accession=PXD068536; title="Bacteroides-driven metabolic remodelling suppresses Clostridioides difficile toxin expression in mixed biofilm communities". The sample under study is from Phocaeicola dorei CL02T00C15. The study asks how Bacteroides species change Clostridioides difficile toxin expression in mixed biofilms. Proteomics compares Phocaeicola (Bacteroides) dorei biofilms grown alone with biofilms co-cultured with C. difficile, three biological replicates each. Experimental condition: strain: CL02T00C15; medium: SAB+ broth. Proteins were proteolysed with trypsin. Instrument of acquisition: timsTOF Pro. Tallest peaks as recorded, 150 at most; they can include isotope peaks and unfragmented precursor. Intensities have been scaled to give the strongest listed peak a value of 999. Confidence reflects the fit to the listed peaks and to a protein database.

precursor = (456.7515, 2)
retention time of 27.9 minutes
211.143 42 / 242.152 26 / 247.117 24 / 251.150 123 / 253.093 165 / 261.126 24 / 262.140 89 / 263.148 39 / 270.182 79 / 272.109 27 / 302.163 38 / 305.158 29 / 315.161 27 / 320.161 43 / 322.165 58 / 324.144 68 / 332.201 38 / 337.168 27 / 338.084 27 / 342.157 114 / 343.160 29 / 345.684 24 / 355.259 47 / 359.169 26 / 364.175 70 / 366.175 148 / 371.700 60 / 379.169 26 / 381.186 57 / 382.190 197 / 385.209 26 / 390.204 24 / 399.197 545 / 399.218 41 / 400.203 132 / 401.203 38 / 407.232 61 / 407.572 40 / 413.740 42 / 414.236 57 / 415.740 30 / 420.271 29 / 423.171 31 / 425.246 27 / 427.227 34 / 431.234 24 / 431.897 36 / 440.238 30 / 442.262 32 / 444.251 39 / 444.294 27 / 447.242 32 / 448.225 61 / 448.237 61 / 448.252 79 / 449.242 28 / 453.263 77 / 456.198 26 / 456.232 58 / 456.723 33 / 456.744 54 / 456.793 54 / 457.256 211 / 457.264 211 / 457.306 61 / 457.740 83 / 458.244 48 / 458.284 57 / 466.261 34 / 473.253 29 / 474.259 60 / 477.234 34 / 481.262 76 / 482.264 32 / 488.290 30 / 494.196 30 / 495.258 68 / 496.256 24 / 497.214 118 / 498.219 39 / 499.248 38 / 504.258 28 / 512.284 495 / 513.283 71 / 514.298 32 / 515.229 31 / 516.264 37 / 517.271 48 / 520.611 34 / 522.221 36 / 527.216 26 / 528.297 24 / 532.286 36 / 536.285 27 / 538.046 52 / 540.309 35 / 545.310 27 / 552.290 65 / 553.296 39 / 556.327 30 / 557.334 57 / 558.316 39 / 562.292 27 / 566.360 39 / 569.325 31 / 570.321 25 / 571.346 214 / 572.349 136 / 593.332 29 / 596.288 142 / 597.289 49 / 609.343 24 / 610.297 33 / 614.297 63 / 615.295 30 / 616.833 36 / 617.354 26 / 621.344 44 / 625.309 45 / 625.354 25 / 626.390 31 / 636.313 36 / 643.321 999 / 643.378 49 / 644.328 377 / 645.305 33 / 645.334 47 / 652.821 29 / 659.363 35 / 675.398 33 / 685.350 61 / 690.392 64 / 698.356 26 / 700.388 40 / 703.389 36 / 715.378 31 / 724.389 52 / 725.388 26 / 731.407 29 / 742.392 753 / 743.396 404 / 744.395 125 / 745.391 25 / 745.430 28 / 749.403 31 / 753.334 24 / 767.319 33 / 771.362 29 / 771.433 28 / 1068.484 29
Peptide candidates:
  GLVMIHDK (prob. 99%)
Calculated monoisotopic mass: 911.4899 Da
Explained intensity: 51%
Bonds covered: 5 of 7
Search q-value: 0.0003
Precursor neutral mass: 911.488 Da
Marked peaks:
- 251.150: int IH
- 253.093: int HD
- 262.140: y(2)
- 270.182: b(3)
- 322.165: y(5) 2+
- 366.175: int IHD
- 371.700: y(6) 2+
- 381.186: y(3)-H2O
- 382.190: int MIH
- 399.197: y(3)
- 400.203: y(3) 13C
- 401.203: y(3) 13C2
- 448.237: precursor-NH3 2+
- 481.262: int VMIH
- 482.264: int VMIH 13C
- 495.258: y(4)-NH3
- 497.214: int MIHD
- 498.219: int MIHD 13C
- 512.284: y(4)
- 513.283: y(4) 13C
- 514.298: b(5)
- 625.309: y(5)-H2O
- 643.321: y(5)
- 644.328: y(5) 13C
- 645.334: y(5) 13C2
- 724.389: y(6)-H2O
- 725.388: y(6)-H2O 13C
- 742.392: y(6)
- 743.396: y(6) 13C
- 744.395: y(6) 13C2